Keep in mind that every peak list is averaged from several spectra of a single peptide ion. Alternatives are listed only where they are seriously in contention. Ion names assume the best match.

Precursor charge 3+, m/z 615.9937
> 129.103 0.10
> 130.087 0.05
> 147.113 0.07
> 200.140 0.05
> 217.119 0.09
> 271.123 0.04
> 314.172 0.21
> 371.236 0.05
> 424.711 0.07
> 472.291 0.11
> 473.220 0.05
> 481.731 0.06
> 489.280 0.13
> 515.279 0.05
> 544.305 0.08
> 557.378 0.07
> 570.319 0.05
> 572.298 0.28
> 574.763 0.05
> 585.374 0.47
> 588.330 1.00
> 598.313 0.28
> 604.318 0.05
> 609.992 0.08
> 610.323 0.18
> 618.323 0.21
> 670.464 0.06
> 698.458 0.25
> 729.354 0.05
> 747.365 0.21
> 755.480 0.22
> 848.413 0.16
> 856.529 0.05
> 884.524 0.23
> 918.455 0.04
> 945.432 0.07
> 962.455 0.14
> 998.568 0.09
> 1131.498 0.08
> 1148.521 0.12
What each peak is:
mz,ion
129.10,y1-H2O
130.09,y1-NH3
147.11,y1
424.71,y7++
472.29,b4
473.22,y8-NH3++
481.73,y8++
489.28,y4
557.38,a5
574.76,y10++
585.37,b5
609.99,parent-H2O+++
610.32,parent-NH3+++
618.32,y5
670.46,a6
698.46,b6
729.35,y6-H2O
747.37,y6
755.48,b7
848.41,y7
856.53,a8
884.52,b8
945.43,y8-NH3
962.46,y8
998.57,b9
1131.50,y10-NH3
1148.52,y10
Peptide: RTLTLLGENTEEGREK
Match probability: 0.99
Modified residues: none; Molecular formula: C76H132N24O29; Calculated mass: 1844.9592 Da; Bond coverage: 10 of 15; Protein: Probable protease SohB (sohB, P0AG14); Protein positions: 231-246; Residues whose order the peaks leave open: R1-T4, G13-E15

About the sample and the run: Sample: Escherichia coli. Fragmentation = HCD.